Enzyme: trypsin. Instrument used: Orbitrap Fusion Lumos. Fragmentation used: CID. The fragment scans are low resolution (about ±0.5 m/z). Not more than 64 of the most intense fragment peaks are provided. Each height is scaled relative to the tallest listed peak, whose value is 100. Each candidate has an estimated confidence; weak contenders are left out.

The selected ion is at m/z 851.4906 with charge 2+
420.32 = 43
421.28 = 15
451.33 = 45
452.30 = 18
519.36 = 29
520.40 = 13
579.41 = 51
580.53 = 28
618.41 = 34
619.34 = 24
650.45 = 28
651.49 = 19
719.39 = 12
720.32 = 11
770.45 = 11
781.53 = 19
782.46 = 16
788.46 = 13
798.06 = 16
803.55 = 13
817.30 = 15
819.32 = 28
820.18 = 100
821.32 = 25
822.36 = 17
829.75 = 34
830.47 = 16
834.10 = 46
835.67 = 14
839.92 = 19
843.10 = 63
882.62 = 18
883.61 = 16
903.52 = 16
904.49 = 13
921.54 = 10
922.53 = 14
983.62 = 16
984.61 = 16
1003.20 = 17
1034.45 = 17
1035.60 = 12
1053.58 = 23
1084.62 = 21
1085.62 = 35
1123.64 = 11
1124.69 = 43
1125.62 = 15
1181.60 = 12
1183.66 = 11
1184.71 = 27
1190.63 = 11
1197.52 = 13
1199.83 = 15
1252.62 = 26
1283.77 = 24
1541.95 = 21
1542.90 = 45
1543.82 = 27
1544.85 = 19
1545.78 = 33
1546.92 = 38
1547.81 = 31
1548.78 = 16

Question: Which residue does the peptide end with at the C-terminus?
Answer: Lysine (K)

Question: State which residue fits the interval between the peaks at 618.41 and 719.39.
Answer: The residue mass of threonine (T) is 101.05, which matches the gap of 100.98.

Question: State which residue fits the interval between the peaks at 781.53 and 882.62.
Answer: Delta = 101.09; match: threonine (T) (residue mass 101.05).

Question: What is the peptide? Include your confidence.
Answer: [+304.2071]-DVVTTTMAGAK[+304.2071], probability 99%

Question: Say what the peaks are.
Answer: 579.41: y3+ | 451.33: y1+ | 420.32: b1+ | 618.41: b3+ | 519.36: b2+ | 650.45: y4+ | 1084.62: y8+ | 781.53: y5+ | 452.30: y1+ M+1 | 882.62: y6+ | 983.62: y7+ | 903.52: b6-H2O+ | 421.28: b1+ M+1 | 520.40: b2+ M+1 | 719.39: b4+ | 1123.64: b8+ | 1183.66: y9+ | 921.54: b6+

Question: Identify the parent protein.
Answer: Perilipin (Plin2, A0A8I6AJ35), residues 150 to 160 (other genes whose proteins hold it: 1).

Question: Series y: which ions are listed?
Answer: y1, y3, y4, y5, y6, y7, y8 and y9.